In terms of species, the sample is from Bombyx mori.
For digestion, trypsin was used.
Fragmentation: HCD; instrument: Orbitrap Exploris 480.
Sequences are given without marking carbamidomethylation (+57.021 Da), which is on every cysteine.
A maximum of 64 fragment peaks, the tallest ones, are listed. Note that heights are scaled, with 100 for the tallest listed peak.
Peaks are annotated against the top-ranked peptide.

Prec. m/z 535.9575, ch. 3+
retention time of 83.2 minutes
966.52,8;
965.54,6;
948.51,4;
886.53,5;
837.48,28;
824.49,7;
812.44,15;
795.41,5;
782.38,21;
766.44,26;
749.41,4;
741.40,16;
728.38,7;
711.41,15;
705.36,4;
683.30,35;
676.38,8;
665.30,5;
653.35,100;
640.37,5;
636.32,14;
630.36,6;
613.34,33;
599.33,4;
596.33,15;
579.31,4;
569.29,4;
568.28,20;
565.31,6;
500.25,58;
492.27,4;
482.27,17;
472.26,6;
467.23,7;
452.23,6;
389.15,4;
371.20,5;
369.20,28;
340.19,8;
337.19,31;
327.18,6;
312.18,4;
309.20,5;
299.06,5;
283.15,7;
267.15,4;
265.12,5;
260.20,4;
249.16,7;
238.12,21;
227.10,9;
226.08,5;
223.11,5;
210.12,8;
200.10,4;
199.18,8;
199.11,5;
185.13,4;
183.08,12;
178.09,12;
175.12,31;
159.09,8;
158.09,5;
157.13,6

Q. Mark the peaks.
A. 175.12: y1; 467.23: y3; 568.28: y4; 683.30: y5; 782.38: y6; 640.37: b6; 711.41: b7; 824.49: b8; 158.09: y1-NH3; 665.30: y5-H2O; 309.20: b3-H2O; 340.19: int. PEI

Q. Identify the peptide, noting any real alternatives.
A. {"TKPEIAAIVDTYER": "very strong"}

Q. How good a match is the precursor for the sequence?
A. Compared with the calculated m/z (535.9543), the error amounts to +6.0 ppm.

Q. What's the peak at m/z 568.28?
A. m/z 568.28 is y4: the last 4 residues (TYER), charge 1+.

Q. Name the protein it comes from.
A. Annexin (778459, Q2F5T7), residues 118 to 131.